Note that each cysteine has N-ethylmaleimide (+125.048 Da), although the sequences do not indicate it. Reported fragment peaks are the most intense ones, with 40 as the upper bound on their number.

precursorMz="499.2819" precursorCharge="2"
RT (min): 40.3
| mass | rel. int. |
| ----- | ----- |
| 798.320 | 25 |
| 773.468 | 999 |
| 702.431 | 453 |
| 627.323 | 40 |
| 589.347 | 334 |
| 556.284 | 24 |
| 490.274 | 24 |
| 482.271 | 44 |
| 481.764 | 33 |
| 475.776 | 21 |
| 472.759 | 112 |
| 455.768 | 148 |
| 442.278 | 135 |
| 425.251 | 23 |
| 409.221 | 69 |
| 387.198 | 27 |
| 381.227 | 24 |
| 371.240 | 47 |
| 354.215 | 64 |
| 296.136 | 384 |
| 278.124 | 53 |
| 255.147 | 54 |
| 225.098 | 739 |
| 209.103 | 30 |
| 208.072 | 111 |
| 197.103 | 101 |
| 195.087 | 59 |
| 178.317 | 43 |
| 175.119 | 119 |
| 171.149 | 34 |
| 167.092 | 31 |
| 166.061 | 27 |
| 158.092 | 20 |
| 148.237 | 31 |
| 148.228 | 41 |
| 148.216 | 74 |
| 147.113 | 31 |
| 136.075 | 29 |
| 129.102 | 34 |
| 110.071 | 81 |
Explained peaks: 110.071 imm(H), 158.092 y1-NH3, 175.119 y1, 197.103 a2, 209.103 internal HA, 225.098 b2, 278.124 b3-H2O, 296.136 b3, 354.215 y3-NH3, 371.240 y3, 381.227 a4, 409.221 b4, 425.251 y4-NH3, 442.278 y4, 455.768 y8^2+, 490.274 precursor-H2O^2+, 556.284 b5, 589.347 y5, 627.323 b6, 702.431 y6, 773.468 y7
Peptide call: SHALFAPVR - 0.99
Molecular formula: C46H72N14O11 | Theoretical neutral mass: 996.5505 Da | Error: -1.3 ppm | Bond coverage: 7 of 8 | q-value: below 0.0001 | Termini: one end was not made by the enzyme

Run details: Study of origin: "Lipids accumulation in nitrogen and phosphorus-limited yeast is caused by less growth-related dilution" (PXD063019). The study's record names Yarrowia lipolytica and Rhodotorula toruloides. Sample conditions: strain: IFO0880; material: cells; method: label-free data-dependent acquisition, Orbitrap Fusion Lumos. Proteins were cut into peptides with trypsin. Note that fragmentation was by HCD.